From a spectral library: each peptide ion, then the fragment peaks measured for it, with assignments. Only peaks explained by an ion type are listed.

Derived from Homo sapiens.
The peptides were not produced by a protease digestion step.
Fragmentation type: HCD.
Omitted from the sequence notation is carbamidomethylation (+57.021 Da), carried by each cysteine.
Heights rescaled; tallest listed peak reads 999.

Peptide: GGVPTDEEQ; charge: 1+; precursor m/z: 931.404
(147.077 35) y1
(199.107 15) internal PT
(245.076 21) internal DE
(258.108 20) y2-H2O
(276.119 26) y2
(296.124 10) internal PTD-H2O
(314.134 115) internal PTD
(356.110 11) internal DEE-H2O
(374.120 18) internal DEE
(387.151 24) y3-H2O
(412.221 16) b5
(443.178 111) internal PTDE
(502.179 12) y4-H2O
(509.234 21) b6-H2O
(520.187 34) y4
(527.246 30) b6
(572.220 158) internal PTDEE
(621.239 15) y5
(628.293 32) a7
(638.279 51) b7-H2O
(656.289 109) b7
(700.280 100) y6-H2O
(701.262 19) y6-NH3
(718.290 999) y6
(757.338 72) a8
(767.322 40) b8-H2O
(785.330 158) b8
(817.358 36) y7
Probability: 99%